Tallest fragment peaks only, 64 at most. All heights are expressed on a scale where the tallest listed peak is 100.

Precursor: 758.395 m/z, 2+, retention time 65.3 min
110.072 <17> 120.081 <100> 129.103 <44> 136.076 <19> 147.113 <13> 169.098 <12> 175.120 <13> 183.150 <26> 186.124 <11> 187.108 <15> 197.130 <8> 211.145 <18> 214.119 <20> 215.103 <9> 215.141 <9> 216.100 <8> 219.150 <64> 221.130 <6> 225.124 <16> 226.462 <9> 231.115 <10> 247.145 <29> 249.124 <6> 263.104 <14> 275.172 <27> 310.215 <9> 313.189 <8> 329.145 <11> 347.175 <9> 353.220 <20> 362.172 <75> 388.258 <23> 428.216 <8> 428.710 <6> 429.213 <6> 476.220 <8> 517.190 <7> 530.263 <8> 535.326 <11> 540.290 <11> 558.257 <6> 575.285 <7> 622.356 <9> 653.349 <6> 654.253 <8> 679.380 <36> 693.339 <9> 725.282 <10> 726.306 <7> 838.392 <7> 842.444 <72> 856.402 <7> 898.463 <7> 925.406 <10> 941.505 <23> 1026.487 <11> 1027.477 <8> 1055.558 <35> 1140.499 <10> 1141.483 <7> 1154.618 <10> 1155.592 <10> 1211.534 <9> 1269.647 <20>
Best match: VFDVNVYGSFLGAK 0.99
Modified residues: none
Molecular formula: C72H106N16O20
Theoretical neutral mass: 1514.7769 Da
Explained intensity: 67%
Bonds covered: 11 of 13
Order not fixed by the main ion series: V1-F2, G12-A13
Identified fragments: 120.081 -> F immonium; 362.172 -> b3; 842.444 -> y8; 219.150 -> a2; 129.103 -> y1-H2O; 679.380 -> y7; 1055.558 -> y10; 247.145 -> b2; 275.172 -> y3; 388.258 -> y4; 941.505 -> y9; 1269.647 -> y12; 214.119 -> int. VN; 136.076 -> Y immonium; 187.108 -> int. DV-CO; 263.104 -> int. FD; 147.113 -> y1; 186.124 -> int. VN-CO; 329.145 -> int. DVN; 535.326 -> y5; 1154.618 -> y11; 622.356 -> y6; 215.103 -> int. DV; 476.220 -> int. FDVN; 428.216 -> int. DVNV; 313.189 -> int. VNV; 575.285 -> b5; 558.257 -> b5-NH3

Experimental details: The proteins had been digested by trypsin. The fragmentation method was HCD.